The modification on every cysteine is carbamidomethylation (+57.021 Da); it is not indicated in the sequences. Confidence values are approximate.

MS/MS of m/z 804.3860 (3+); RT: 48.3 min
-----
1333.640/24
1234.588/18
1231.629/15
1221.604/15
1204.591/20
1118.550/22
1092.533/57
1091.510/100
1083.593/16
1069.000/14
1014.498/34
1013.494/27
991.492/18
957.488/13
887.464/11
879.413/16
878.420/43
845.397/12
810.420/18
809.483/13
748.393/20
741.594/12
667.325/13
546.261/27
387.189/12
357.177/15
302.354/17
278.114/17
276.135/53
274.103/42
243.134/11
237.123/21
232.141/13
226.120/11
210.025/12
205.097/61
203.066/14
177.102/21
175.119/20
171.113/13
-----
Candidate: FGAFGEIENIELPMDTKTNER
Certainty: 0.90
Alternatives: -
Error: -4.7 ppm
Bond coverage: 7 of 20
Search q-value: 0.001
Protein match: Heterogeneous nuclear ribonucleoprotein D-like (HNRNPDL, O14979)
Protein's organism: Homo sapiens
Precursor neutral mass: 2410.136 Da
Specificity: one end was not made by the enzyme
Stretches of unproven order: F1-G2, F4-I10, P13-D15, T16-E20
Annotated peaks:
ion	m/z
y1	175.119
y6	748.393
y9	1091.510
y9++	546.261
y10	1204.591
y11	1333.640
y11++	667.325
b2	205.097
b3	276.135
a2	177.102
int EI	243.134
int IEN	357.177

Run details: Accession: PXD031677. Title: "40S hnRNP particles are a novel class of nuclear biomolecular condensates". This one is from Homo sapiens. Protease: trypsin.